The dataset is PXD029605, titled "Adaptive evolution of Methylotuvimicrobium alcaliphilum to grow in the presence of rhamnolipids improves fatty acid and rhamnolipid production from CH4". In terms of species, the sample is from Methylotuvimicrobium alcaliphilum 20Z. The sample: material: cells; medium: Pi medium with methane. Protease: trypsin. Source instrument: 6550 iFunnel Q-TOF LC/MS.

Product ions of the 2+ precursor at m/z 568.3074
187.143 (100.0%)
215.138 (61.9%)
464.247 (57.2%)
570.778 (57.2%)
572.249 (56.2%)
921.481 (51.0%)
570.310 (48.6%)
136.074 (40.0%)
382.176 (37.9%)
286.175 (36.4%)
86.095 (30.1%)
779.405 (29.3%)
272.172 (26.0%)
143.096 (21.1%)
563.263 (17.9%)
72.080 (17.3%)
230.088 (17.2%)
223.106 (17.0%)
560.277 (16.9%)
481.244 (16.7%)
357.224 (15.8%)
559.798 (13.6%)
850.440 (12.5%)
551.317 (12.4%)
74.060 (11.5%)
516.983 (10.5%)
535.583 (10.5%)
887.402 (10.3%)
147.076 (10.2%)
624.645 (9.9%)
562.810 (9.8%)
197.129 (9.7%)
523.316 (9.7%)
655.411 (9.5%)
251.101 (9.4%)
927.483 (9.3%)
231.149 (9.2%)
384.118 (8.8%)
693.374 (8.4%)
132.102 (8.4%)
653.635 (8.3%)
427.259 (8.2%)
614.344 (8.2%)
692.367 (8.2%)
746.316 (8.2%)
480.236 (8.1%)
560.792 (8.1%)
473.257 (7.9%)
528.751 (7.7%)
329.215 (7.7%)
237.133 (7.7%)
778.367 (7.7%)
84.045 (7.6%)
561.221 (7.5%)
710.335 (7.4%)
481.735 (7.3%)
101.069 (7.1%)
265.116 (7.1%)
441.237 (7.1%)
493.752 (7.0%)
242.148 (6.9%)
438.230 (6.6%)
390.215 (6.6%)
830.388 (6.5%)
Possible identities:
1. TLAASGINNFK	high
Modifications: none | Theoretical neutral mass: 1134.6033 Da | Share of listed intensity explained: 33% | Bond coverage: 5 of 10 | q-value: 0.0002 | From protein: Enoyl-[acyl-carrier-protein] reductase [NADH] (fabI, G4T2I0) | Protein positions: 195-205 | Organism: Methylotuvimicrobium alcaliphilum | Measured neutral mass: 1134.600 Da | Order taken from the database: T1-L2, G6-I7, N8-K11
Annotated peaks:
692.367: y6
779.405: y7 +S
850.440: y8 +A
921.481: y9 +A
215.138: b2 +TL
286.175: b3 +A
614.344: b7
390.215: y3-H2O
197.129: b2-H2O
74.060: a1
187.143: a2
559.798: parent-NH3²⁺
86.095: L/I immonium